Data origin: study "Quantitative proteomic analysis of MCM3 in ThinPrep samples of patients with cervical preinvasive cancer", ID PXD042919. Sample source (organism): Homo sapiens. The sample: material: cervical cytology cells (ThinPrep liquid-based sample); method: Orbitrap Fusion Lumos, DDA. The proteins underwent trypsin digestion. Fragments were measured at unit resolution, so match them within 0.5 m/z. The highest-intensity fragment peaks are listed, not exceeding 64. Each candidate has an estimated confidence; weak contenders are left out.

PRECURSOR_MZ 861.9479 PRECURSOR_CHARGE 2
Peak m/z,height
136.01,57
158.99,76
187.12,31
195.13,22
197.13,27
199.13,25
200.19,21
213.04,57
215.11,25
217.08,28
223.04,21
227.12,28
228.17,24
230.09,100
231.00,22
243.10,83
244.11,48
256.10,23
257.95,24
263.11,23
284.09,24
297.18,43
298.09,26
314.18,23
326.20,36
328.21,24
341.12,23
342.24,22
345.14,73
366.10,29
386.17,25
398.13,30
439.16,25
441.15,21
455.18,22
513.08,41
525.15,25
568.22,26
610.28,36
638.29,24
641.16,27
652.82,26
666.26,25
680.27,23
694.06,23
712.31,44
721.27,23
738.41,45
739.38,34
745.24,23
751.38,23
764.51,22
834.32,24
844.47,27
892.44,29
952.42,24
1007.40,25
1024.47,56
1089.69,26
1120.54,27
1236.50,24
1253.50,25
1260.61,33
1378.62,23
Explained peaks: y13 at 1378.62, b2 at 230.09, b3 at 345.14, b5 at 513.08, b7 at 712.31, b10 at 1024.47, b12 at 1236.50, y2-H2O at 243.10, b2-NH3 at 213.04, b3-NH3 at 328.21, b10-NH3 at 1007.40
Top candidate: TQDPAKAPNTPDILEI
How sure: 90%
Molecular formula: C75H123N19O27
Intensity explained: 27%
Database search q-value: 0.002
From protein: Argininosuccinate synthase (ASS1, P00966)
Position in protein: 210-225
Taxon: Homo sapiens
Observed mass: 1721.881 Da